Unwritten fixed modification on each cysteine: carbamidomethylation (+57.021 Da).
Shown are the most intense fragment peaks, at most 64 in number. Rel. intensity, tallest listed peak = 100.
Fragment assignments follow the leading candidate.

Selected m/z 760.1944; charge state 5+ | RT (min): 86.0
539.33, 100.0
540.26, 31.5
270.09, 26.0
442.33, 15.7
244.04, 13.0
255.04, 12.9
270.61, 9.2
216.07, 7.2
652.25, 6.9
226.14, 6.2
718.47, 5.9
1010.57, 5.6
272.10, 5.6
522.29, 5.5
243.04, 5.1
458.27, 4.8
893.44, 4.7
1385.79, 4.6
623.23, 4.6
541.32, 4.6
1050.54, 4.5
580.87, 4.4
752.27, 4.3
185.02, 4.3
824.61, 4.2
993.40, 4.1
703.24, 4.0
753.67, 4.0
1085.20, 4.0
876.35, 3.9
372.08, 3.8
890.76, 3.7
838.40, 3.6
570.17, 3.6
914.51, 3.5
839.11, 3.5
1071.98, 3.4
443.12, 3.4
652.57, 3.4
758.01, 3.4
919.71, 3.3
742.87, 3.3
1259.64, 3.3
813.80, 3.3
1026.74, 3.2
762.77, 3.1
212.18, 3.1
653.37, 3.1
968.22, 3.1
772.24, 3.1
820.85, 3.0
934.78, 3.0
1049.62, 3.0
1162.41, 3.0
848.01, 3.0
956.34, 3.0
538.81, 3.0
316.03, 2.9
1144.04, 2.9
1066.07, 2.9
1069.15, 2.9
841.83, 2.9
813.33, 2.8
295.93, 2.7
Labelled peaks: 272.10 -> y_2, 442.33 -> y_4, 539.33 -> y_5, 270.09 -> y_5++, 652.57 -> y_6, 1010.57 -> y_9, 244.04 -> b_2, 372.08 -> b_3, 893.44 -> b_9, 255.04 -> y_2-NH3, 522.29 -> y_5-NH3, 226.14 -> b_2-H2O, 876.35 -> b_9-NH3, 216.07 -> a_2, 540.26 -> y_5 isotope
Top candidate: NEQNGAAAHVIAEDVKLLQFHVATMVDNELPGLPR
Match confidence: 0.90
Share of listed intensity explained: 57%; Cleavages seen: 8 of 34; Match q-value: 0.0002; Protein: DNA-directed RNA polymerase II subunit RPB1 (POLR2A, P24928); Protein positions: 293-327; Protein's organism: Homo sapiens; Measured neutral mass: 3795.936 Da; Order taken from the database: N1-E2, N4-H9, V10-V26, D27-E29, G32-L33, P34-R35

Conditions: Organism: Homo sapiens. Recorded for this sample: strain: U2OS; material: cell lysate immunoprecipitate; treatment: neocarzinostatin; time: 2 h; antibody: S2P-RNAPII; extract: immunoprecipitation, on-bead digestion. Cleavage enzyme: trypsin. Setup: Orbitrap Fusion Lumos, HCD. Fragment m/z values are accurate only to about 0.5.